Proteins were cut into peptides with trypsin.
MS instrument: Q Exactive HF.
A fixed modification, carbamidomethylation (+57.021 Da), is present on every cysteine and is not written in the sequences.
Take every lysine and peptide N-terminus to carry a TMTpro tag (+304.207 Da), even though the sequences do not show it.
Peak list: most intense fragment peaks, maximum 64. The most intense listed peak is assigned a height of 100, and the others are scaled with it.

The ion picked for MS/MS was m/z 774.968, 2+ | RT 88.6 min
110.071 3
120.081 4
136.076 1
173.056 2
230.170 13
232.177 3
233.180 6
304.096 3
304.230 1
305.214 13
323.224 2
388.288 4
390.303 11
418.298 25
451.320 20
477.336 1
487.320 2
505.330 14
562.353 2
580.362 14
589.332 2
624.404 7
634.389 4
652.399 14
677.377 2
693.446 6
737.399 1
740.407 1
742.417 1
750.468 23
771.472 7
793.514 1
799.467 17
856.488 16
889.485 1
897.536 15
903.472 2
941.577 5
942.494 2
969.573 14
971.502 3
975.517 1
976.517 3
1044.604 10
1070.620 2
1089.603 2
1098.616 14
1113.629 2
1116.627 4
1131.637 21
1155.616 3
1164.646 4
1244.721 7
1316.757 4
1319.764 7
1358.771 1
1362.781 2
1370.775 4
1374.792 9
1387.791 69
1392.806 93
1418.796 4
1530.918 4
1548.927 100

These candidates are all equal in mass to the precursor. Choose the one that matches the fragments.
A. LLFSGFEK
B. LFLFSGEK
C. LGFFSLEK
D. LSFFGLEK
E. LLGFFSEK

Candidate D. Match counts for b and y ions: 6 for A, 6 for B, 8 for C, 14 for D and 6 for E.

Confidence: 99%
Annotation:
451.320 → y1
580.362 → y2
693.446 → y3
750.468 → y4
897.536 → y5
1044.604 → y6
1131.637 → y7
418.298 → b1
505.330 → b2
652.399 → b3
799.467 → b4
856.488 → b5
969.573 → b6
1098.616 → b7
562.353 → y2-H2O
1113.629 → y7-H2O
487.320 → b2-H2O
634.389 → b3-H2O
390.303 → a1
477.336 → a2
624.404 → a3
771.472 → a4
941.577 → a6
1070.620 → a7
1548.927 → prec
120.081 → Imm-F
305.214 → tag ion